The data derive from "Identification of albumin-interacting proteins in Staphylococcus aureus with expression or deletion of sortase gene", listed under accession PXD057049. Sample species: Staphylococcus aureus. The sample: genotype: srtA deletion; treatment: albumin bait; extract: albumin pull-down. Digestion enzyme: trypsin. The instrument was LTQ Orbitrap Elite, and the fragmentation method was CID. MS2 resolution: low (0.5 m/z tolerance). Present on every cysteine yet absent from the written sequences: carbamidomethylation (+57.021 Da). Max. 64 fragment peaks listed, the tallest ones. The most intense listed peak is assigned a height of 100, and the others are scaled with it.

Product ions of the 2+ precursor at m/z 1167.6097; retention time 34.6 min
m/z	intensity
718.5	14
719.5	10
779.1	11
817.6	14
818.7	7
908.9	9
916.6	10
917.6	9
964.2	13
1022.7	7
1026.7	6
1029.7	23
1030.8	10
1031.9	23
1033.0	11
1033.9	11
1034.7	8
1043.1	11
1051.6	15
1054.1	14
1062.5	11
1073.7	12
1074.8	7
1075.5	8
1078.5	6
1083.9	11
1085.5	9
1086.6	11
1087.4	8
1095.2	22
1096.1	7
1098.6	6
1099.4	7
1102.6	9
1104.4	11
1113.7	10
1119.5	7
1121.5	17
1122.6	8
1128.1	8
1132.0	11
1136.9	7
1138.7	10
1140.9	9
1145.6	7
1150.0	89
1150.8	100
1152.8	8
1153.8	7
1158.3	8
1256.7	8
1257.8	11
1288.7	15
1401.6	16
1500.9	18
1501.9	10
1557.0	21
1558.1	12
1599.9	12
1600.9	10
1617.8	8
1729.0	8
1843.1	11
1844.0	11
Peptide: QYVQSGDYHNILVVGADKLSK, fairly high
Formula: C104H164N28O33
Precursor error: +1.4 ppm
Bond coverage: 8 of 20
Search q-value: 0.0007
Order taken from the database: Q1-Q4, G6-D7, Y8-H9, N10-I11, G15-K21
Interpreted peaks: y7 = 718.5, y8 = 817.6, y9 = 916.6, y10 = 1029.7, y12 = 1256.7, y14 = 1557.0, y14++ = 779.1, y16 = 1729.0, y17++ = 908.9, b9 = 1078.5, b11-NH3 = 1288.7, b12-NH3 = 1401.6, b13-NH3 = 1500.9, b14-NH3 = 1599.9, b17-NH3 = 1843.1, y8 isotope = 818.7, y10 isotope = 1030.8, b13-NH3 isotope = 1501.9, y14 isotope = 1558.1, b14-NH3 isotope = 1600.9, b17-NH3 isotope = 1844.0